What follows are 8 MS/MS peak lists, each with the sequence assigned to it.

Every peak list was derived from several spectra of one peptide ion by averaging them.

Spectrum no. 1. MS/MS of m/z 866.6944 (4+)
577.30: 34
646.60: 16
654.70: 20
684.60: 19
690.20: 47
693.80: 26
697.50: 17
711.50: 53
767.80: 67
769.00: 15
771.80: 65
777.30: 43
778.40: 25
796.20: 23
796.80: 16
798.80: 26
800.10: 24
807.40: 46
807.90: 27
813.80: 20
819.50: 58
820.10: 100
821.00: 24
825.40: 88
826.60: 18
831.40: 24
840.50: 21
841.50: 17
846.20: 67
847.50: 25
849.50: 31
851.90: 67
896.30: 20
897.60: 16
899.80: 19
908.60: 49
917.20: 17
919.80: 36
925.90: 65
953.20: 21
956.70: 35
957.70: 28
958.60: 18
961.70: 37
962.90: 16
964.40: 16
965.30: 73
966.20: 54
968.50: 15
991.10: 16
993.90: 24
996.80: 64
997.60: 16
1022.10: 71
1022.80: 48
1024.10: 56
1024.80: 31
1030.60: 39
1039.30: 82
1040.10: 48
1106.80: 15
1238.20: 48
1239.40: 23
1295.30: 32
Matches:
1. EALHPEIDGC(+57.02)EGILNAMARPQTAIVSLTVTEK | highly likely
Intensity explained: 25%
Interpreted peaks:
577.30: 34 "y5"
646.60: 16 "none"
654.70: 20 "b12^2+"
684.60: 19 "none"
690.20: 47 "y6"
693.80: 26 "none"
697.50: 17 "none"
711.50: 53 "b13^2+"
767.80: 67 "none"
769.00: 15 "none"
771.80: 65 "none"
777.30: 43 "y7"
778.40: 25 "y7 iso1"
796.20: 23 "none"
796.80: 16 "none"
798.80: 26 "none"
800.10: 24 "none"
807.40: 46 "none"
807.90: 27 "none"
813.80: 20 "none"
819.50: 58 "none"
820.10: 100 "none"
821.00: 24 "none"
825.40: 88 "none"
826.60: 18 "none"
831.40: 24 "none"
840.50: 21 "none"
841.50: 17 "none"
846.20: 67 "none"
847.50: 25 "none"
849.50: 31 "none"
851.90: 67 "none"
896.30: 20 "none"
897.60: 16 "none"
899.80: 19 "none"
908.60: 49 "y17^2+"
917.20: 17 "none"
919.80: 36 "none"
925.90: 65 "b17^2+"
953.20: 21 "none"
956.70: 35 "none"
957.70: 28 "none"
958.60: 18 "none"
961.70: 37 "b18^2+"
962.90: 16 "none"
964.40: 16 "none"
965.30: 73 "none"
966.20: 54 "none"
968.50: 15 "none"
991.10: 16 "none"
993.90: 24 "none"
996.80: 64 "none"
997.60: 16 "none"
1022.10: 71 "y19^2+"
1022.80: 48 "none"
1024.10: 56 "none"
1024.80: 31 "none"
1030.60: 39 "none"
1039.30: 82 "b19^2+"
1040.10: 48 "none"
1106.80: 15 "none"
1238.20: 48 "b23^2+"
1239.40: 23 "none"
1295.30: 32 "none"

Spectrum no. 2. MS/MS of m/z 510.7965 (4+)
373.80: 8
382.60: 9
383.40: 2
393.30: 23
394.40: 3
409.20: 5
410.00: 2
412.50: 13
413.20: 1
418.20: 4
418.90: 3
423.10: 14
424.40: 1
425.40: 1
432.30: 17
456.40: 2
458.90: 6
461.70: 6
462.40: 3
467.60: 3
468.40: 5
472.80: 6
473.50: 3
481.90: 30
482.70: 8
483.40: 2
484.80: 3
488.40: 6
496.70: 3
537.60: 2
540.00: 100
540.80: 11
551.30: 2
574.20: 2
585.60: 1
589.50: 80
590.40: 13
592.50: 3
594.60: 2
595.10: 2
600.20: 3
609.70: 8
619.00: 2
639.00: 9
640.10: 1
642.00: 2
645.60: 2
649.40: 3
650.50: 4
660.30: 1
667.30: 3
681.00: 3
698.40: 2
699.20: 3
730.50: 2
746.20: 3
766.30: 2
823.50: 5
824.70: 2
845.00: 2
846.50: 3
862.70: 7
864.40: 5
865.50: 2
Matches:
1. EKFDFPVVGVVPAIKPAAR | highly likely
Intensity explained: 61%
Interpreted peaks:
373.80: 8 "none"
382.60: 9 "b6^2+"
383.40: 2 "none"
393.30: 23 "y12^3+"
394.40: 3 "none"
409.20: 5 "none"
410.00: 2 "none"
412.50: 13 "y8^2+"
413.20: 1 "none"
418.20: 4 "none"
418.90: 3 "none"
423.10: 14 "none"
424.40: 1 "none"
425.40: 1 "none"
432.30: 17 "b7^2+"
456.40: 2 "none"
458.90: 6 "none"
461.70: 6 "none"
462.40: 3 "none"
467.60: 3 "none"
468.40: 5 "none"
472.80: 6 "none"
473.50: 3 "none"
481.90: 30 "b8^2+"
482.70: 8 "none"
483.40: 2 "none"
484.80: 3 "none"
488.40: 6 "none"
496.70: 3 "none"
537.60: 2 "none"
540.00: 100 "y11^2+"
540.80: 11 "none"
551.30: 2 "none"
574.20: 2 "none"
585.60: 1 "none"
589.50: 80 "y12^2+"
590.40: 13 "none"
592.50: 3 "none"
594.60: 2 "none"
595.10: 2 "none"
600.20: 3 "none"
609.70: 8 "b11^2+"
619.00: 2 "none"
639.00: 9 "y13^2+"
640.10: 1 "none"
642.00: 2 "none"
645.60: 2 "none"
649.40: 3 "none"
650.50: 4 "none"
660.30: 1 "none"
667.30: 3 "b5"
681.00: 3 "none"
698.40: 2 "none"
699.20: 3 "none"
730.50: 2 "none"
746.20: 3 "none"
766.30: 2 "none"
823.50: 5 "y8"
824.70: 2 "none"
845.00: 2 "none"
846.50: 3 "none"
862.70: 7 "none"
864.40: 5 "none"
865.50: 2 "none"

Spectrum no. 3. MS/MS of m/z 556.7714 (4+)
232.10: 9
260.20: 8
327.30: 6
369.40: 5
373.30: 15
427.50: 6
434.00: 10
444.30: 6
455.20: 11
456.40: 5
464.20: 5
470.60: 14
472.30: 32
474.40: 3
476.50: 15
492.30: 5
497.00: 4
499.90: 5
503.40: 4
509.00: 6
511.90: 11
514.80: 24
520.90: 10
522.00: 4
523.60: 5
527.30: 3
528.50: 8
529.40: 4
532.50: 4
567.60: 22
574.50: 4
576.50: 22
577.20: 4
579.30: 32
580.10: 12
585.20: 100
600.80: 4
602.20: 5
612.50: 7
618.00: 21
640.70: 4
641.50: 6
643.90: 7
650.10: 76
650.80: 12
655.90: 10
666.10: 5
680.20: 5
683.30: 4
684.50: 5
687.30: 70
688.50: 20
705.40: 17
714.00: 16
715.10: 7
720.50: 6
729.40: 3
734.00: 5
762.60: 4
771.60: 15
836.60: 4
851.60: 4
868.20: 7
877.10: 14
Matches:
1. C(+57.02)VIVPNDQM(+15.99)ETPHYHVLR | almost certain
Intensity explained: 58%
Interpreted peaks:
232.10: 9 "a2"
260.20: 8 "b2"
327.30: 6 "none"
369.40: 5 "none"
373.30: 15 "b3"
427.50: 6 "none"
434.00: 10 "none"
444.30: 6 "none"
455.20: 11 "none"
456.40: 5 "none"
464.20: 5 "none"
470.60: 14 "none"
472.30: 32 "b4"
474.40: 3 "none"
476.50: 15 "y11^3+"
492.30: 5 "none"
497.00: 4 "none"
499.90: 5 "none"
503.40: 4 "none"
509.00: 6 "none"
511.90: 11 "y8^2+"
514.80: 24 "y12^3+"
520.90: 10 "none"
522.00: 4 "none"
523.60: 5 "none"
527.30: 3 "none"
528.50: 8 "b9-18^2+"
529.40: 4 "none"
532.50: 4 "none"
567.60: 22 "none"
574.50: 4 "none"
576.50: 22 "y9^2+"
577.20: 4 "none"
579.30: 32 "none"
580.10: 12 "none"
585.20: 100 "y14^3+"
600.80: 4 "none"
602.20: 5 "none"
612.50: 7 "none"
618.00: 21 "y15^3+"
640.70: 4 "none"
641.50: 6 "none"
643.90: 7 "none"
650.10: 76 "y10^2+"
650.80: 12 "none"
655.90: 10 "y16^3+"
666.10: 5 "none"
680.20: 5 "none"
683.30: 4 "b6"
684.50: 5 "none"
687.30: 70 "y5"
688.50: 20 "none"
705.40: 17 "none"
714.00: 16 "y11^2+"
715.10: 7 "none"
720.50: 6 "none"
729.40: 3 "none"
734.00: 5 "none"
762.60: 4 "none"
771.60: 15 "y12^2+"
836.60: 4 "none"
851.60: 4 "none"
868.20: 7 "none"
877.10: 14 "y14^2+"

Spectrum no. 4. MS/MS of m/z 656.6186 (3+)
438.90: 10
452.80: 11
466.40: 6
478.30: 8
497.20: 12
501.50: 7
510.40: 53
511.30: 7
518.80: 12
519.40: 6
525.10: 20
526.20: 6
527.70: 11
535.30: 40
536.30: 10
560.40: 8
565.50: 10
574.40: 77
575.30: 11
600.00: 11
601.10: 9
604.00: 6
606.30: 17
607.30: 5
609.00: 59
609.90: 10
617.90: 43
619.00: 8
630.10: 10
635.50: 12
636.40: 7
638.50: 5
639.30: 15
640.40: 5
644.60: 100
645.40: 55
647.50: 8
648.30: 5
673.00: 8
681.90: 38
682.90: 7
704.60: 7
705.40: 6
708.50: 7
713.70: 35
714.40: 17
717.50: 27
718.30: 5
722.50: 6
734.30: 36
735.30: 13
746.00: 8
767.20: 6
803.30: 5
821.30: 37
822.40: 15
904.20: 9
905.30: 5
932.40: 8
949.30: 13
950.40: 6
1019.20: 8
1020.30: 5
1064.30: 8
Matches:
1. C(+39.99)PFHQGGHDQSAGAGTTTR | almost certain
Intensity explained: 57%
Interpreted peaks:
438.90: 10 "none"
452.80: 11 "b8^2+"
466.40: 6 "none"
478.30: 8 "y4"
497.20: 12 "none"
501.50: 7 "none"
510.40: 53 "b9^2+"
511.30: 7 "none"
518.80: 12 "none"
519.40: 6 "none"
525.10: 20 "b4"
526.20: 6 "b4 iso1"
527.70: 11 "y16^3+"
535.30: 40 "y5"
536.30: 10 "y5 iso1"
560.40: 8 "none"
565.50: 10 "none"
574.40: 77 "b10^2+"
575.30: 11 "none"
600.00: 11 "none"
601.10: 9 "none"
604.00: 6 "none"
606.30: 17 "y6"
607.30: 5 "y6 iso1"
609.00: 59 "y18^3+ or b11-18^2+"
609.90: 10 "none"
617.90: 43 "b11^2+"
619.00: 8 "none"
630.10: 10 "y13^2+"
635.50: 12 "none"
636.40: 7 "none"
638.50: 5 "none"
639.30: 15 "none"
640.40: 5 "none"
644.60: 100 "none"
645.40: 55 "none"
647.50: 8 "none"
648.30: 5 "none"
673.00: 8 "none"
681.90: 38 "b13^2+"
682.90: 7 "none"
704.60: 7 "none"
705.40: 6 "none"
708.50: 7 "none"
713.70: 35 "none"
714.40: 17 "none"
717.50: 27 "b14^2+"
718.30: 5 "none"
722.50: 6 "y15^2+"
734.30: 36 "y8"
735.30: 13 "y8 iso1"
746.00: 8 "b15^2+"
767.20: 6 "b7"
803.30: 5 "y9-18"
821.30: 37 "y9"
822.40: 15 "y9 iso1"
904.20: 9 "b8"
905.30: 5 "b8 iso1"
932.40: 8 "y10-17"
949.30: 13 "y10"
950.40: 6 "y10 iso1"
1019.20: 8 "none"
1020.30: 5 "none"
1064.30: 8 "none"

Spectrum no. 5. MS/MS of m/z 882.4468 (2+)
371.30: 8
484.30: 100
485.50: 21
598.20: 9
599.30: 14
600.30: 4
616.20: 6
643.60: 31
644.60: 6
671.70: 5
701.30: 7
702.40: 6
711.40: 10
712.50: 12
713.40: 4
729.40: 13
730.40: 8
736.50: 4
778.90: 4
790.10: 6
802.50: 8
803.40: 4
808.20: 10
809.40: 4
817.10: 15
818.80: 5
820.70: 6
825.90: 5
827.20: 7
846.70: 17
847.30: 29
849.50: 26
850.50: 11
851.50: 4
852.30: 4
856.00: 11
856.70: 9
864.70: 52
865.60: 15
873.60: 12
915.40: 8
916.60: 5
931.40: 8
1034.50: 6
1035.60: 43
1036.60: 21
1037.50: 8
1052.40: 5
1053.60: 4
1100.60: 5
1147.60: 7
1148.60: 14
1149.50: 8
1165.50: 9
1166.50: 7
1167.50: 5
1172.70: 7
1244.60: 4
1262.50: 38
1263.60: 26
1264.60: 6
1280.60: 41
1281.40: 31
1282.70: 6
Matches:
1. EYADHIWHIDPVRL | almost certain
Intensity explained: 65%
Interpreted peaks:
371.30: 8 "none"
484.30: 100 "y4"
485.50: 21 "none"
598.20: 9 "b5-18"
599.30: 14 "y5"
600.30: 4 "y5 iso1"
616.20: 6 "b5"
643.60: 31 "y10^2+"
644.60: 6 "none"
671.70: 5 "none"
701.30: 7 "a6"
702.40: 6 "none"
711.40: 10 "b6-18"
712.50: 12 "y6"
713.40: 4 "y6 iso1"
729.40: 13 "b6"
730.40: 8 "b6 iso1"
736.50: 4 "y12^2+"
778.90: 4 "none"
790.10: 6 "none"
802.50: 8 "none"
803.40: 4 "none"
808.20: 10 "none"
809.40: 4 "none"
817.10: 15 "b13^2+"
818.80: 5 "none"
820.70: 6 "none"
825.90: 5 "none"
827.20: 7 "none"
846.70: 17 "none"
847.30: 29 "none"
849.50: 26 "y7"
850.50: 11 "y7 iso1"
851.50: 4 "none"
852.30: 4 "none"
856.00: 11 "none"
856.70: 9 "none"
864.70: 52 "none"
865.60: 15 "none"
873.60: 12 "precursor-18^2+"
915.40: 8 "b7"
916.60: 5 "b7 iso1"
931.40: 8 "none"
1034.50: 6 "b8-18"
1035.60: 43 "y8"
1036.60: 21 "y8 iso1"
1037.50: 8 "none"
1052.40: 5 "b8"
1053.60: 4 "b8 iso1"
1100.60: 5 "none"
1147.60: 7 "b9-18"
1148.60: 14 "y9"
1149.50: 8 "y9 iso1"
1165.50: 9 "b9"
1166.50: 7 "b9 iso1"
1167.50: 5 "none"
1172.70: 7 "none"
1244.60: 4 "none"
1262.50: 38 "b10-18"
1263.60: 26 "b10-18 iso1"
1264.60: 6 "none"
1280.60: 41 "b10"
1281.40: 31 "b10 iso1"
1282.70: 6 "none"

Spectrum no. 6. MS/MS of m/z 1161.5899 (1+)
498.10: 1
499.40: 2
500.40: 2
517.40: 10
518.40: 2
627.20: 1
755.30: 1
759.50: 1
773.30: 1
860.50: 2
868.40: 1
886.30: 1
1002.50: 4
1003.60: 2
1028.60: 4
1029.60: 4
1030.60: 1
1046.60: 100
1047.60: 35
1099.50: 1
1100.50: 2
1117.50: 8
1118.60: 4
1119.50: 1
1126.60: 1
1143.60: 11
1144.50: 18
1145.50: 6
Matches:
1. DWTIEQITR | almost certain
Intensity explained: 77%
Interpreted peaks:
498.10: 1 "none"
499.40: 2 "none"
500.40: 2 "none"
517.40: 10 "y4"
518.40: 2 "y4 iso1"
627.20: 1 "none"
755.30: 1 "none"
759.50: 1 "none"
773.30: 1 "none"
860.50: 2 "y7"
868.40: 1 "none"
886.30: 1 "none"
1002.50: 4 "none"
1003.60: 2 "none"
1028.60: 4 "none"
1029.60: 4 "none"
1030.60: 1 "none"
1046.60: 100 "y8"
1047.60: 35 "y8 iso1"
1099.50: 1 "none"
1100.50: 2 "none"
1117.50: 8 "none"
1118.60: 4 "none"
1119.50: 1 "none"
1126.60: 1 "none"
1143.60: 11 "precursor-18"
1144.50: 18 "precursor-17"
1145.50: 6 "none"

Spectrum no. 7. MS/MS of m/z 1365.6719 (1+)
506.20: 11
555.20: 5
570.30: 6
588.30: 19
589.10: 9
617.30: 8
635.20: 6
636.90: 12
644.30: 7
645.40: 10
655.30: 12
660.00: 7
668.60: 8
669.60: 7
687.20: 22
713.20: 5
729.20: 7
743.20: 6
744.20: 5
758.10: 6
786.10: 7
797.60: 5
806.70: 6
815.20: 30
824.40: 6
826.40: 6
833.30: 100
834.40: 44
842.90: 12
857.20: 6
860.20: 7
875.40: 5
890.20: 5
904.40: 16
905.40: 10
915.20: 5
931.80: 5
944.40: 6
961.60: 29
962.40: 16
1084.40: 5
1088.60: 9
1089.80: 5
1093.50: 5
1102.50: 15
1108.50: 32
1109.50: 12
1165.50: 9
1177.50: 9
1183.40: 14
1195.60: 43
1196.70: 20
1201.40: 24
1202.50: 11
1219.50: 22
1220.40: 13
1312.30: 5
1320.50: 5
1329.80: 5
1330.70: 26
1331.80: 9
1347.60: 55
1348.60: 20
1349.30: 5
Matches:
1. GLSFGAPTEMEVK | almost certain
Intensity explained: 46%
Interpreted peaks:
506.20: 11 "y4"
555.20: 5 "none"
570.30: 6 "none"
588.30: 19 "none"
589.10: 9 "none"
617.30: 8 "y5-18"
635.20: 6 "none"
636.90: 12 "none"
644.30: 7 "none"
645.40: 10 "none"
655.30: 12 "none"
660.00: 7 "none"
668.60: 8 "none"
669.60: 7 "none"
687.20: 22 "none"
713.20: 5 "none"
729.20: 7 "none"
743.20: 6 "none"
744.20: 5 "none"
758.10: 6 "none"
786.10: 7 "none"
797.60: 5 "none"
806.70: 6 "none"
815.20: 30 "none"
824.40: 6 "none"
826.40: 6 "none"
833.30: 100 "y7"
834.40: 44 "y7 iso1"
842.90: 12 "none"
857.20: 6 "none"
860.20: 7 "none"
875.40: 5 "none"
890.20: 5 "none"
904.40: 16 "y8"
905.40: 10 "y8 iso1"
915.20: 5 "none"
931.80: 5 "none"
944.40: 6 "none"
961.60: 29 "none"
962.40: 16 "none"
1084.40: 5 "none"
1088.60: 9 "none"
1089.80: 5 "none"
1093.50: 5 "none"
1102.50: 15 "b11-18"
1108.50: 32 "y10"
1109.50: 12 "y10 iso1"
1165.50: 9 "none"
1177.50: 9 "y11-18"
1183.40: 14 "none"
1195.60: 43 "y11"
1196.70: 20 "y11 iso1"
1201.40: 24 "none"
1202.50: 11 "none"
1219.50: 22 "b12"
1220.40: 13 "b12 iso1"
1312.30: 5 "none"
1320.50: 5 "none"
1329.80: 5 "none"
1330.70: 26 "none"
1331.80: 9 "none"
1347.60: 55 "precursor-18"
1348.60: 20 "none"
1349.30: 5 "none"

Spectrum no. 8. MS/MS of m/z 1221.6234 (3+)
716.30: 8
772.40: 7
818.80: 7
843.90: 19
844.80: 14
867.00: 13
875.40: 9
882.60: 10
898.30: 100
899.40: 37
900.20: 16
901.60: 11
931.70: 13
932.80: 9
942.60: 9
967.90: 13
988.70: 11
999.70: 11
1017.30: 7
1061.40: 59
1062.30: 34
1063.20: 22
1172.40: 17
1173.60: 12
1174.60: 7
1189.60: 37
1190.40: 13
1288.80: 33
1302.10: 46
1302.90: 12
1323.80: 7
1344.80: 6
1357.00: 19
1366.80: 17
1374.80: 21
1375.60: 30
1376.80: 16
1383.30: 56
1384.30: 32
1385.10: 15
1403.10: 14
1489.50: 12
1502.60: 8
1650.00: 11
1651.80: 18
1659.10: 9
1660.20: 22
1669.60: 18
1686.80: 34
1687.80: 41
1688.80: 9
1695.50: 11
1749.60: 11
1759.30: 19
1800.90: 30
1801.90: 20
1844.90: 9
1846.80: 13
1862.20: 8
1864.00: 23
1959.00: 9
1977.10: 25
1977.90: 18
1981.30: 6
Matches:
1. EEVM(+15.99)LTC(+57.02)RPGNALYVINPSTLVQYPLNDIAQK | highly likely
Intensity explained: 51%
Interpreted peaks:
716.30: 8 "none"
772.40: 7 "none"
818.80: 7 "none"
843.90: 19 "y15^2+"
844.80: 14 "none"
867.00: 13 "none"
875.40: 9 "b15^2+"
882.60: 10 "none"
898.30: 100 "y8"
899.40: 37 "y8 iso1"
900.20: 16 "none"
901.60: 11 "none"
931.70: 13 "none"
932.80: 9 "none"
942.60: 9 "none"
967.90: 13 "none"
988.70: 11 "none"
999.70: 11 "none"
1017.30: 7 "b8-18"
1061.40: 59 "y9"
1062.30: 34 "y9 iso1"
1063.20: 22 "none"
1172.40: 17 "none"
1173.60: 12 "none"
1174.60: 7 "none"
1189.60: 37 "y10 or b10"
1190.40: 13 "none"
1288.80: 33 "y11"
1302.10: 46 "b23^2+"
1302.90: 12 "none"
1323.80: 7 "none"
1344.80: 6 "none"
1357.00: 19 "none"
1366.80: 17 "none"
1374.80: 21 "none"
1375.60: 30 "none"
1376.80: 16 "none"
1383.30: 56 "b24^2+"
1384.30: 32 "none"
1385.10: 15 "none"
1403.10: 14 "none"
1489.50: 12 "none"
1502.60: 8 "y13"
1650.00: 11 "none"
1651.80: 18 "none"
1659.10: 9 "none"
1660.20: 22 "none"
1669.60: 18 "none"
1686.80: 34 "y15"
1687.80: 41 "y15 iso1"
1688.80: 9 "none"
1695.50: 11 "none"
1749.60: 11 "none"
1759.30: 19 "none"
1800.90: 30 "y16"
1801.90: 20 "y16 iso1"
1844.90: 9 "b16-18"
1846.80: 13 "none"
1862.20: 8 "none"
1864.00: 23 "none"
1959.00: 9 "b17-18"
1977.10: 25 "b17"
1977.90: 18 "b17 iso1"
1981.30: 6 "none"

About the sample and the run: Derived from Escherichia coli. Fragmentation mode: CID. Expect fragment mass errors of up to 0.5 m/z.